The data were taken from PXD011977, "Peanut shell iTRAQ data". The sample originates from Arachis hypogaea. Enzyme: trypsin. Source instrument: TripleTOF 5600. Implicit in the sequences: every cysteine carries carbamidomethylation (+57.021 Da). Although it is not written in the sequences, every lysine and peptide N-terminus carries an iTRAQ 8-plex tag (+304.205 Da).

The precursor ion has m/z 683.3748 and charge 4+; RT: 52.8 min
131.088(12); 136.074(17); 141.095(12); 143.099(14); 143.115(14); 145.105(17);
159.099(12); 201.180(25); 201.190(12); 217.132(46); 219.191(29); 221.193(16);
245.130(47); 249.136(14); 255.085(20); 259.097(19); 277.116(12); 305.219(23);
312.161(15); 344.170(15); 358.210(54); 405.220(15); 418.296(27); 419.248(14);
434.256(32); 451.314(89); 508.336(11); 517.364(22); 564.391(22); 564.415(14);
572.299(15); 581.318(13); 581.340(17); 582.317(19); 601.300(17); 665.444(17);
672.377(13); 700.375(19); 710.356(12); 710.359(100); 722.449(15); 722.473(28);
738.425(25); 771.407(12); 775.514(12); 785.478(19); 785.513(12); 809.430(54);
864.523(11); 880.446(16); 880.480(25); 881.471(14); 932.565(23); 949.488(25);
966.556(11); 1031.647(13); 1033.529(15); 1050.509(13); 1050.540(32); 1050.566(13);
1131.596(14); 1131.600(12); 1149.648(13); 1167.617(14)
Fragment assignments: 451.314: y1, 564.391: y2, 665.444: y3, 722.473: y4, 434.256: b1, 581.318: b2, 710.359: b3, 809.430: b4, 880.480: b5, 1167.617: b8, 949.488: b6-H2O, 1050.540: b7-H2O, 358.210: internal-PFL
Peptide call: EFEVASTVPFLVDGAAAGTLK - good, 90%
Monoisotopic mass: 2729.5101 Da
Share of listed intensity explained: 37%
Bonds covered: 10 of 20
Protein match: Carboxypeptidase (Ahy_B08g094020, A0A444Y7W6)
Position in protein: 449-469
Organism: Arachis hypogaea
Neutral mass: 2729.470 Da
Order taken from the database: S6-V8, P9-A17